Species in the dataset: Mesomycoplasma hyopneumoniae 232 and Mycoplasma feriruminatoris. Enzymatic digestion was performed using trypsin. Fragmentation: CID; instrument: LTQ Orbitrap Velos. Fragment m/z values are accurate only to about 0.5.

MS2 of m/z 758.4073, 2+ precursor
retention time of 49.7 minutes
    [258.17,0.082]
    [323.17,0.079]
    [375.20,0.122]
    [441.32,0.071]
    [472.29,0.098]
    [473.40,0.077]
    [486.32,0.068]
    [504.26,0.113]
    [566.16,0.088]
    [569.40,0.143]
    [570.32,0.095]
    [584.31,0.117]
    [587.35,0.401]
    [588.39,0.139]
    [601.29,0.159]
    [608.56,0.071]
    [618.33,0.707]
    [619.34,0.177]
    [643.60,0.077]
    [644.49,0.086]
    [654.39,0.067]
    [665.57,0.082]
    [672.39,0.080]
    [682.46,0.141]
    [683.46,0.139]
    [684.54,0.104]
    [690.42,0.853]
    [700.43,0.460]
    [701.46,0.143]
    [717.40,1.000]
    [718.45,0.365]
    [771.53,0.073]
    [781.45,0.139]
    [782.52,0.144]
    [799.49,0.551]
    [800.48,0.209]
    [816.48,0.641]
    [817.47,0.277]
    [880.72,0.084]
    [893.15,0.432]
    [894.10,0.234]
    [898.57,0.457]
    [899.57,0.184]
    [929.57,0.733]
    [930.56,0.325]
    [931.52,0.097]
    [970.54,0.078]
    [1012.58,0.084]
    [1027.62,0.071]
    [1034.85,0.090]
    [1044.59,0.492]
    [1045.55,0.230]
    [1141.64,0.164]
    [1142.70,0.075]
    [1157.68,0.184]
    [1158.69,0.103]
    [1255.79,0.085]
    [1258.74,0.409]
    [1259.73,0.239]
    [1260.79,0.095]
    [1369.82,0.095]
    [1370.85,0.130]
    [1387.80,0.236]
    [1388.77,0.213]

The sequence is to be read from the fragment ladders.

The precursor sits at m/z 758.4073 with charge 2+, so the neutral mass is 1514.800 Da.

y series | from C-terminus | start H2O + H+ (19.018):
y 375.20: +356.18 = residues not identified by this step
y 504.26: +129.06 = E
y 618.33: +114.07 = N
y 717.40: +99.07 = V
y 816.48: +99.08 = V
y 929.57: +113.09 = L/I
y 1044.59: +115.02 = D
y 1157.68: +113.09 = L/I
y 1258.74: +101.06 = T
y 1387.80: +129.06 = E
From the last y ion to the intact peptide (MH+): 128.01 = K/Q

b series, N-terminal end first, starting from the mass of a proton (1.007):
b2 258.17: +257.16 = a gap consistent with A + W, or C(+57.02) + P, or E + K/Q, or R + T
b4 472.29: +214.12 = a gap consistent with D + V, or L/I + T
b5 587.35: +115.06 = D
b6 700.43: +113.08 = L/I
b7 799.49: +99.06 = V
b8 898.57: +99.08 = V
b9 1012.58: +114.01 = N
b10 1141.64: +129.06 = E
b11 1255.79: +114.15 = N
b12 1369.82: +114.03 = N
Interval from the last b ion to the full peptide (MH+ less H2O): 127.98 = K/Q

Peptide: KETLDLVVNENNK | calculated mass: 1514.794 Da. The masses do not tell L from I or K from Q, so that choice is not read from the ladders.

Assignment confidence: firm, 99%
Fragment matches: {"258.17": "b2+", "375.20": "y3+", "472.29": "b4+", "486.32": "y4-H2O+", "504.26": "y4+", "569.40": "b5-H2O+", "587.35": "b5+", "588.39": "b5+ 13C", "601.29": "y5-NH3+", "618.33": "y5+", "619.34": "y5+ 13C", "672.39": "a6+", "682.46": "b6-H2O+", "700.43": "b6+", "701.46": "b6+ 13C", "717.40": "y6+", "718.45": "y6+ 13C", "771.53": "a7+", "781.45": "b7-H2O+", "782.52": "b7-NH3+", "799.49": "b7+", "800.48": "b7+ 13C", "816.48": "y7+", "817.47": "y7+ 13C", "898.57": "b8+", "899.57": "b8+ 13C", "929.57": "y8+", "930.56": "y8+ 13C", "1012.58": "b9+", "1027.62": "y9-NH3+", "1044.59": "y9+", "1045.55": "y9+ 13C", "1141.64": "b10+", "1142.70": "b10+ 13C", "1157.68": "y10+", "1158.69": "y10+ 13C", "1255.79": "b11+", "1258.74": "y11+", "1259.73": "y11+ 13C", "1369.82": "b12+", "1387.80": "y12+", "1388.77": "y12+ 13C"}